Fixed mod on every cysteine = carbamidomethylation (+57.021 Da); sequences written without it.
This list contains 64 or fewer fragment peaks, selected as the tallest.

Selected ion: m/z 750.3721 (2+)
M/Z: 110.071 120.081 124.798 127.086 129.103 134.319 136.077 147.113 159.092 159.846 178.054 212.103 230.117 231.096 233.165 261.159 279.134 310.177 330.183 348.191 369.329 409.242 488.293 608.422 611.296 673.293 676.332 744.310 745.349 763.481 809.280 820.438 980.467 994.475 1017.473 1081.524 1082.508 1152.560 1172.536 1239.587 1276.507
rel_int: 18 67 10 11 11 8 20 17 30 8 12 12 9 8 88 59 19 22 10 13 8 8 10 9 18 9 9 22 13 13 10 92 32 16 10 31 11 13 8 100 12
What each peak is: 147.113: y1 +K; 310.177: y2 +Y; 409.242: y3 +V; 820.438: y6 +PQW; 980.467: y7 +C; 1081.524: y8 +T; 1152.560: y9 +A; 1239.587: y10 +S; 261.159: b2 +LF; 348.191: b3 +S; 129.103: y1-H2O; 611.296: y10-H2O^2+; 330.183: b3-H2O; 233.165: a2; 120.081: Imm-F; 136.077: Imm-Y; 159.092: Imm-W
Best candidate: LFSATCPQWVYK, 0.99
Formula: C71H102N16O18S
Intensity explained: 70%
Cleavages seen: 8 of 11
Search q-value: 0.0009
Organism: Homo sapiens
Specificity: one end was not made by the enzyme
Residues the ladder does not order: L1-F2, P7-W9

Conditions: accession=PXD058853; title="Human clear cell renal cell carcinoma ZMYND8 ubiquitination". The origin of the sample is Homo sapiens. Conditions of this sample: strain: HEK293T; material: cell lysate immunoprecipitate; genotype: overexpression of tagged ZMYND8, ubiquitin and SPOP. Enzyme: trypsin. The peptides were measured on LTQ Orbitrap Elite. Note that fragments of known charge are reported as if singly charged.